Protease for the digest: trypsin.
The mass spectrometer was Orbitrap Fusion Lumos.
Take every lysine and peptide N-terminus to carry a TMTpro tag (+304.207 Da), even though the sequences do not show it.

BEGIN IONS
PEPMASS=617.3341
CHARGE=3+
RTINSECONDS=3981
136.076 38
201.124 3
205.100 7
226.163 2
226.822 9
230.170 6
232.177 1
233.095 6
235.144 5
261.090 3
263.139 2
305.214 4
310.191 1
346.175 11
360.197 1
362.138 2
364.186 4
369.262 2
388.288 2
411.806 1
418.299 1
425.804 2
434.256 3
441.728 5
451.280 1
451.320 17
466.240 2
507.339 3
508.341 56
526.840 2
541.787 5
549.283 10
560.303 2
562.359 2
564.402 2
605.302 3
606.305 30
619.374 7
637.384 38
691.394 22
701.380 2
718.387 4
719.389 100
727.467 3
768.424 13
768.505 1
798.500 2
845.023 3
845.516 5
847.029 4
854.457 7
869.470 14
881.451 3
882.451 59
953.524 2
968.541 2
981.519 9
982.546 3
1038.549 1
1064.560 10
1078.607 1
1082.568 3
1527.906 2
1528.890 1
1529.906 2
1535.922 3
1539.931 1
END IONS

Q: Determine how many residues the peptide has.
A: A total of 11 residues.

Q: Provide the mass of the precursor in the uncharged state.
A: The calculation (m/z − 1.00728) × 3 returns 1848.980 Da.

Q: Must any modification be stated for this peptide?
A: The answer is no.

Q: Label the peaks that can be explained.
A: 451.32 = y1 +K, 226.16 = y1++, 508.34 = y2 +G, 637.38 = y3 +E, 768.42 = y4 +M, 869.47 = y5 +T, 968.54 = y6 +V, 434.26 = b1 +E, 549.28 = b2 +D, 606.31 = b3 +G, 719.39 = b4 +I, 882.45 = b5 +Y, 981.52 = b6 +V, 1082.57 = b7 +T, 619.37 = y3-H2O, 310.19 = y3-H2O++, 701.38 = b4-H2O, 1064.56 = b7-H2O, 691.39 = a4, 854.46 = a5, 953.52 = a6, 201.12 = int. VT, 205.10 = int. TM-CO, 233.10 = int. TM, 235.14 = int. YV-CO, 261.09 = int. ME, 263.14 = int. YV, 346.18 = int. YVT-H2O, 362.14 = int. TME, 364.19 = int. YVT, 136.08 = Y immonium, 305.21 = tag ion

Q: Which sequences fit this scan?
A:
1) EDGIYVTMEGK - very high, 99%

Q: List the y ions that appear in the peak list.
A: y1, y2, y3, y4, y5 and y6.

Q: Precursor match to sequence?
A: The calculated value is m/z 617.3336, and the resulting error is +0.9 ppm.